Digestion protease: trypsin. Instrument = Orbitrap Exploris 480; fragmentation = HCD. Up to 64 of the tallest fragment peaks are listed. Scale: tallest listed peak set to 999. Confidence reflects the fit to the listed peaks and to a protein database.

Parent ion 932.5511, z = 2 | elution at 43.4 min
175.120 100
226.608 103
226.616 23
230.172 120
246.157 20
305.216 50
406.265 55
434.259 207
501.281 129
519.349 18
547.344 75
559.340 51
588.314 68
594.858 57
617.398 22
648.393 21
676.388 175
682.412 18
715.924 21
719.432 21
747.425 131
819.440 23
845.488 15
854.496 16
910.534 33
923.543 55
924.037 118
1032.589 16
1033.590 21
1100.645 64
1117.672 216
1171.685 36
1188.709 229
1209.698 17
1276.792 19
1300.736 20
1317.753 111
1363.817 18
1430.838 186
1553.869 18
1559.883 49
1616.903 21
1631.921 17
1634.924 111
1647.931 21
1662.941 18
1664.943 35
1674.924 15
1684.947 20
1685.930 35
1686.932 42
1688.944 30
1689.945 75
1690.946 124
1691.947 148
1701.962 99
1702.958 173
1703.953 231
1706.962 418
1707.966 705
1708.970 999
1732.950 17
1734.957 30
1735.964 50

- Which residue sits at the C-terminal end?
  Arginine, symbol R.

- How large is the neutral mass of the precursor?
  The expression (m/z − 1.00728) × 2 evaluates to 1863.088 Da.

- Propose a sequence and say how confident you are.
  [TMTpro]-EIEAPK[TMTpro]SPGTAR (99%)

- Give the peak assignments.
  175.120	y1
246.157	y2
305.216	tag ion
406.265	a1
434.259	b1
501.281	y5
519.349	a2
547.344	b2
559.340	y8^2+
588.314	y6
594.858	y9^2+
617.398	internal PK[TMTpro]S
648.393	a3
676.388	b3
682.412	b7^2+
715.924	y11^2+
719.432	a4
747.425	b4
845.488	b11^2+
923.543	prec-H2O^2+
924.037	prec-NH3^2+
1100.645	y8-NH3
1117.672	y8
1171.685	y9-NH3
1188.709	y9
1276.792	b6
1300.736	y10-NH3
1317.753	y10
1363.817	b7
1430.838	y11

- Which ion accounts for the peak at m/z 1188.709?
  It is y9 at m/z 1188.709: the last 9 residues (APKSPGTAR), charge 1+.

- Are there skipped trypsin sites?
  1 found, after K6.

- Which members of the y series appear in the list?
  y1, y2, y5, y6, y8, y9, y10 and y11.

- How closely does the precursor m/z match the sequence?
  The theoretical value, m/z 932.5428, yields a relative error of +8.9 ppm.